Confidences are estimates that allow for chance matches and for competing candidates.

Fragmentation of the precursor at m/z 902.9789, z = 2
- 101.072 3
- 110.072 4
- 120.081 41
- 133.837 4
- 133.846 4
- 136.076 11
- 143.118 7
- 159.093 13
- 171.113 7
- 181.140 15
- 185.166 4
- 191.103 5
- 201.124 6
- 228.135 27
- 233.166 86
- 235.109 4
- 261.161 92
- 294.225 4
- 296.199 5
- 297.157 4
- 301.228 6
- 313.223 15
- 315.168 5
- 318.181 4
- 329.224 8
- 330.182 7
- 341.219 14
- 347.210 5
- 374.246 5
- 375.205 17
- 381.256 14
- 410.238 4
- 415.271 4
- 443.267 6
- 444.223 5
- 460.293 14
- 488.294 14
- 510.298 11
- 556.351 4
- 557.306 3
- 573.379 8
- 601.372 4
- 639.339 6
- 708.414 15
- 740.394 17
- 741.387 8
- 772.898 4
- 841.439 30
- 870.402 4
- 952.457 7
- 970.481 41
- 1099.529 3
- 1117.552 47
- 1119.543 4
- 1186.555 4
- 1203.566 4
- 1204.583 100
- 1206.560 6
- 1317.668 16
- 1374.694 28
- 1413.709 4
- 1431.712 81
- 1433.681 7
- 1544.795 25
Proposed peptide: LFIGGLSFETTEESLR(+6.02), confident
Modified residues: a heavy SILAC label on R16; Calculated monoisotopic mass: 1803.9350 Da; Precursor mass error: +4.6 ppm; Share of listed intensity explained: 81%; Cleavages seen: 14 of 15; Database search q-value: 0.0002; Protein: Heterogeneous nuclear ribonucleoproteins A2/B1 (HNRNPA2B1, P22626); Location: 23-38; Taxon: Homo sapiens; Stretches of unproven order: L1-F2
Matched peaks: y1 = 181.140 | y2 = 294.225 | y3 = 381.256 | y4 = 510.298 | y5 = 639.339 | y6 = 740.394 | y7 = 841.439 | y8 = 970.481 | y9 = 1117.552 | y10 = 1204.583 | y11 = 1317.668 | y12 = 1374.694 | y13 = 1431.712 | y14 = 1544.795 | y14++ = 772.898 | b2 = 261.161 | b3 = 374.246 | b5 = 488.294 | b6 = 601.372 | y13-H2O = 1413.709 | a2 = 233.166 | a5 = 460.293 | a6 = 573.379 | int. IG-CO = 143.118 | int. IG = 171.113 | int. LS = 201.124 | int. IGG = 228.135 | int. SF = 235.109 | int. GGLS = 315.168 | int. FIG = 318.181 | int. IGGL = 341.219 | int. FIGG = 375.205 | imm F = 120.081

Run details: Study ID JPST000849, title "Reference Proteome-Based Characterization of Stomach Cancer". Sample source (organism): Homo sapiens. Sample details: strain: SNU-16; material: cells; health: stomach cancer; fraction: fraction 6. Digestion was done with trypsin. Spectra were acquired by HCD fragmentation; the instrument was Q Exactive.